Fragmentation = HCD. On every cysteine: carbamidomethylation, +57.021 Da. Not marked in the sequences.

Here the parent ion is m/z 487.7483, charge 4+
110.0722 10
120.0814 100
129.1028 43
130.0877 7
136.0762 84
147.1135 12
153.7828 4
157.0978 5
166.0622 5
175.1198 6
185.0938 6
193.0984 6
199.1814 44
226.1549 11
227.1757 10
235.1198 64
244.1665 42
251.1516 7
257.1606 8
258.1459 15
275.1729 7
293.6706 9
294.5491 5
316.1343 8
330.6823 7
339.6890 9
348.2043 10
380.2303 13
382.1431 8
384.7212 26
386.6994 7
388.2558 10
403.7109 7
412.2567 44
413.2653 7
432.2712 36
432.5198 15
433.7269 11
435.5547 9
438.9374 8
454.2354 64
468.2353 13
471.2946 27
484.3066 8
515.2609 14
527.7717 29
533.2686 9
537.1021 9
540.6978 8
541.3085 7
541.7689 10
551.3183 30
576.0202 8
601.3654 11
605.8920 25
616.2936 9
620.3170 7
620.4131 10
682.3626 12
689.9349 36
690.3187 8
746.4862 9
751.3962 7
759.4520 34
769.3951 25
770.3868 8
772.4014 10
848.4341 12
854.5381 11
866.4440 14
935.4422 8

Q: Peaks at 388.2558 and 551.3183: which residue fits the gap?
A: A difference of 163.0625 is observed; it matches tyrosine (Y), residue mass 163.0633.

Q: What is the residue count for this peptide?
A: It has 16 residues.

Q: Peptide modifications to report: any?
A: The answer is no.

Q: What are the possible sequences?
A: RKDDVTGYFPSMYLQK (99%)

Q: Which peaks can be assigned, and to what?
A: y1 147.1135; y2 275.1729; y3 388.2558; y4 551.3183; y5 682.3626; y6 769.3951; y7 866.4440; y7²⁺ 433.7269; b4 515.2609; b7 772.4014; b7²⁺ 386.6994; b8²⁺ 468.2353; b9²⁺ 541.7689; y1-H2O 129.1028; y1-NH3 130.0877; y2-H2O 257.1606; y2-NH3 258.1459; y7-H2O 848.4341; b12-H2O²⁺ 690.3187; internal PSM 316.1343; internal SMY 382.1431; immonium F 120.0814; immonium Y 136.0762